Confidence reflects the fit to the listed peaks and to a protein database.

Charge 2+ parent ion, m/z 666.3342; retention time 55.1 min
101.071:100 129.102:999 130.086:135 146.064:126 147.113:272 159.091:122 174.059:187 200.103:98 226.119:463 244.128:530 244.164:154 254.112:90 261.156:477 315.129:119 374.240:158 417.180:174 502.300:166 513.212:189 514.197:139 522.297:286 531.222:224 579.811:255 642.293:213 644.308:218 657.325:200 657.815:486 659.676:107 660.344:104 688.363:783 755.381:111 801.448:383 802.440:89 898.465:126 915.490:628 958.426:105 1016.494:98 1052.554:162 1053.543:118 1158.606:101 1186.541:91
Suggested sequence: (+42.01)-MDKNIGEQLNK
Certainty: 99%
Next best: nothing close
Monoisotopic mass: 1330.6551 Da
Cleavages seen: 9 of 10
From protein: TRAF family member-associated NF-kappa-B activator (TANK, Q92844)
Protein's organism: Homo sapiens
Precursor neutral mass: 1330.654 Da
Peak assignments: y1-H2O at 129.10; y6 at 688.36; y8 at 915.49; y2-NH3 at 244.13; parent-NH3++ at 657.82; y2 at 261.16; y7 at 801.45; y9++ at 522.30; y1 at 147.11; y10++ at 579.81; b4 at 531.22; b5 at 644.31; parent-H2O++ at 657.33; b4-H2O at 513.21; b1 at 174.06; b3 at 417.18; y4 at 502.30; y3 at 374.24; b4-NH3 at 514.20; y1-NH3 at 130.09; y8-NH3 at 898.47; a1 at 146.06; int. GEQ at 315.13; b8 at 958.43; y10 at 1158.61; immonium Q at 101.07

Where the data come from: The analysed material came from Homo sapiens. Conditions of this sample: material: cultured breast cancer cells. Proteins were digested with trypsin. The method of fragmentation was HCD.